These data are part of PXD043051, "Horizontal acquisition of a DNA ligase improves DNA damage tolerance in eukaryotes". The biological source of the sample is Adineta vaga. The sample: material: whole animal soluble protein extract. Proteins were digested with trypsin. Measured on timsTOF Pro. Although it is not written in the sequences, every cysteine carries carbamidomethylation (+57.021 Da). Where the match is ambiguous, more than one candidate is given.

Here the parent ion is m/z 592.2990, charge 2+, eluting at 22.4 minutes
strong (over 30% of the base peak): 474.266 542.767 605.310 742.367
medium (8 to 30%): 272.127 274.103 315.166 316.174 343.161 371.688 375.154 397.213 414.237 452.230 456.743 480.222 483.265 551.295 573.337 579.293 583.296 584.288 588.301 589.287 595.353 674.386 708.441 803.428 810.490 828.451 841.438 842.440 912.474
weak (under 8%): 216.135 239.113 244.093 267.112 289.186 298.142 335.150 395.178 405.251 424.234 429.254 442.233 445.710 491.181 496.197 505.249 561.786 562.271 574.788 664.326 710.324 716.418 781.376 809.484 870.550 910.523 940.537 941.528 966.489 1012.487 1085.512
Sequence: VGDAVHMAVER, secure
Mods: none | Formula: C49H82N16O16S | Monoisotopic mass: 1182.5815 Da | Precursor error: +1.6 ppm | Share of listed intensity explained: 54% | Bonds covered: 8 of 10 | Observed mass: 1182.583 Da
Explained peaks: 474.27 (y4) | 605.31 (y5) | 742.37 (y6) | 371.69 (y6 2+) | 841.44 (y7) | 912.47 (y8) | 456.74 (y8 2+) | 542.77 (y10 2+) | 272.13 (b3) | 343.16 (b4) | 442.23 (b5) | 579.29 (b6) | 710.32 (b7) | 781.38 (b8) | 505.25 (b10 2+) | 315.17 (a4) | 414.24 (a5) | 551.30 (a6) | 583.30 (precursor-H2O 2+) | 244.09 (int GDA)